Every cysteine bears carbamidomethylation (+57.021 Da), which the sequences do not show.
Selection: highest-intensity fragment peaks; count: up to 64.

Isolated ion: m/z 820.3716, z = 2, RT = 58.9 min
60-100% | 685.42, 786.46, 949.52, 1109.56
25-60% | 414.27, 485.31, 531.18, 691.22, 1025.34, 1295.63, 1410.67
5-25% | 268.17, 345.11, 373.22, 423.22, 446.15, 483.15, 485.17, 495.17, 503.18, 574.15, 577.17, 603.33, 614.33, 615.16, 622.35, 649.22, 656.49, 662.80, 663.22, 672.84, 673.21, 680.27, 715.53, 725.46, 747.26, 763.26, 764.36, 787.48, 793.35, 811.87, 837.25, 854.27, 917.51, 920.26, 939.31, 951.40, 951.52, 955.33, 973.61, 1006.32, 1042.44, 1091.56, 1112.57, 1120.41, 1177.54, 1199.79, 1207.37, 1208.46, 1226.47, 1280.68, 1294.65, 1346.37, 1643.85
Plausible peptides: {"NDDWCYTSIAPVAK": "99%"}
Mods: only the fixed ones; Chemical formula: C72H106N18O24S; Theoretical neutral mass: 1638.7348 Da; Mass error: -3.8 ppm; Matched intensity: 62%; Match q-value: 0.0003; Order not fixed by the main ion series: N1-D2, S8-I9, P11-K14
Interpreted peaks: y4 = 414.27 | y5 = 485.31 | y7 = 685.42 | y8 = 786.46 | y9 = 949.52 | y10 = 1109.56 | y11 = 1295.63 | y12 = 1410.67 | b3 = 345.11 | b4 = 531.18 | b5 = 691.22 | b6 = 854.27 | b7 = 955.33 | b10 = 1226.47 | y10-H2O = 1091.56 | b5-H2O = 673.21 | b6-NH3 = 837.25 | b8-NH3 = 1025.34 | b10-H2O = 1208.46 | a4 = 503.18 | a5 = 663.22 | p-NH3^2 = 811.87 | internal APV = 268.17 | internal DDWC = 577.17

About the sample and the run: Digestion protease: trypsin. Measurements were performed with timsTOF Pro as the instrument.